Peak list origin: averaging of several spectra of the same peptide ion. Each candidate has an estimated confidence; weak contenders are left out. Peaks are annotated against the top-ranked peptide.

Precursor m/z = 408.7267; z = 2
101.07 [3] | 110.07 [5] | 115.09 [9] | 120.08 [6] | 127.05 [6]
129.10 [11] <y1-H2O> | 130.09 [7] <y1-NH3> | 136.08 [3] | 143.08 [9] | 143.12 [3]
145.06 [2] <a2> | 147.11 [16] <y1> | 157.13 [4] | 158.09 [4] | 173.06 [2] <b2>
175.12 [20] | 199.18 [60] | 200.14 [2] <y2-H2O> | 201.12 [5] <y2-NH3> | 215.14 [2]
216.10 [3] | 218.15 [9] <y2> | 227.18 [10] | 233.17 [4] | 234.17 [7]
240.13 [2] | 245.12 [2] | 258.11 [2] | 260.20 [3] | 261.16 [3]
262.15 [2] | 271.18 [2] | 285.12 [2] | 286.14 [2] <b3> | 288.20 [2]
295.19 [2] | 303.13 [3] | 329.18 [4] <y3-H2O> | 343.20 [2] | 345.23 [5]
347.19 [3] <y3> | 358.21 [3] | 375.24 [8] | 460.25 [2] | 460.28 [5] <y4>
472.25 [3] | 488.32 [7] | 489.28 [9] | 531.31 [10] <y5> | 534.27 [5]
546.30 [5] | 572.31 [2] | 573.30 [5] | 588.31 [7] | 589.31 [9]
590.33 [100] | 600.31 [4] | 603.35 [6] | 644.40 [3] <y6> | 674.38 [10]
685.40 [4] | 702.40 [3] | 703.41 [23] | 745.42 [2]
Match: GDLALEAK 90%
Calculated monoisotopic mass: 815.4389 Da
Source protein: Uncharacterized oxidoreductase YdhV (ydhV, P76192)
Taxon: Escherichia coli
Order taken from the database: G1-D2

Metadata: The sample was taken from Escherichia coli. Fragmentation method: HCD.